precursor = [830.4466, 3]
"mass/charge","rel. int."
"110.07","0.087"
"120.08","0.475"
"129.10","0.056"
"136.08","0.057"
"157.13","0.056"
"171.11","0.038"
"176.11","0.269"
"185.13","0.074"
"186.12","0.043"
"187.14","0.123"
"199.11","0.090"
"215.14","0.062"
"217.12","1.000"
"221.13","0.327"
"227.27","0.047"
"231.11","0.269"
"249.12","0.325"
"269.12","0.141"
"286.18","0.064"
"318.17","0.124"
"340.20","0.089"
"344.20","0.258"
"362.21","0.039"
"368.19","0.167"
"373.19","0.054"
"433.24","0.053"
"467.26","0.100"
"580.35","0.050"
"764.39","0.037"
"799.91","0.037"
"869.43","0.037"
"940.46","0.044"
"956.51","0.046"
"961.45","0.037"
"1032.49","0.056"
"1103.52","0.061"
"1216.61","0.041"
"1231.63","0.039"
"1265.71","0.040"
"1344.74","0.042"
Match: FTIAASFGNVHGVYKPGNVVLTPT
Conf.: 90%
Modified residues: none
Molecular formula: C116H177N29O32
Calculated monoisotopic mass: 2488.3114 Da
Error: +2.6 ppm
Share of listed intensity explained: 78%
Matched peaks: 217.12 is y2 | 318.17 is y3 | 249.12 is b2 | 362.21 is b3 | 433.24 is b4 | 199.11 is y2-H2O | 231.11 is b2-H2O | 344.20 is b3-H2O | 221.13 is a2 | 157.13 is IA-CO internal | 185.13 is IA internal | 187.14 is TI-CO internal | 215.14 is TI internal | 269.12 is PGN internal | 286.18 is TIA internal | 368.19 is PGNV internal | 467.26 is PGNVV internal | 580.35 is PGNVVL internal | 110.07 is H immonium | 120.08 is F immonium | 136.08 is Y immonium

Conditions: Protein cleavage by trypsin. Fragmentation was done with HCD.